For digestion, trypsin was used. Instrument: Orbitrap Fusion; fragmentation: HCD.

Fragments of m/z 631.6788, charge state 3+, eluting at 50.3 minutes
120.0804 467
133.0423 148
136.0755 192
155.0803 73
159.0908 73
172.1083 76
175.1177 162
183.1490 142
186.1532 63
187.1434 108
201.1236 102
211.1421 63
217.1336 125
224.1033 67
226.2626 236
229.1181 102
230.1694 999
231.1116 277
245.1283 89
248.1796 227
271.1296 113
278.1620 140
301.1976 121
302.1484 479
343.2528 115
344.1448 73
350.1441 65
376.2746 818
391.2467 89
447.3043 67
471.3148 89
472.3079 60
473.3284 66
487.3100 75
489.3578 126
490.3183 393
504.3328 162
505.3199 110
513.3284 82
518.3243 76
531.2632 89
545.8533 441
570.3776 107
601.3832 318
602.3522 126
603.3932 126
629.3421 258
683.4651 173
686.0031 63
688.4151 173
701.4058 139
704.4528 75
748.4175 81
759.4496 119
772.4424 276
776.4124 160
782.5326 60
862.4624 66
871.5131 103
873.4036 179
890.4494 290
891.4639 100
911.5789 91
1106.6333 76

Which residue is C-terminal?
It is lysine (K).

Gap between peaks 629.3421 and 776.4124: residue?
The interval measures 147.0703 and matches phenylalanine (F), residue mass 147.0684.

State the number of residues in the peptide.
Number of residues: 13.

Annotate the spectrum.
376.27 [y1], 504.33 [y2], 601.38 [y3], 301.20 [y3++], 688.42 [y4], 759.45 [y5], 629.34 [b4], 776.41 [b5], 890.45 [b6], 487.31 [a3], 748.42 [a5], 862.46 [a6], 120.08 [F immonium], 230.17 [intact tag]

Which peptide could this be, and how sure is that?
(+229.16)-VEGNFNPFASPQK(+229.16) 0.99

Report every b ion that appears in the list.
b4, b5 and b6.

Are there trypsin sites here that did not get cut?
None present.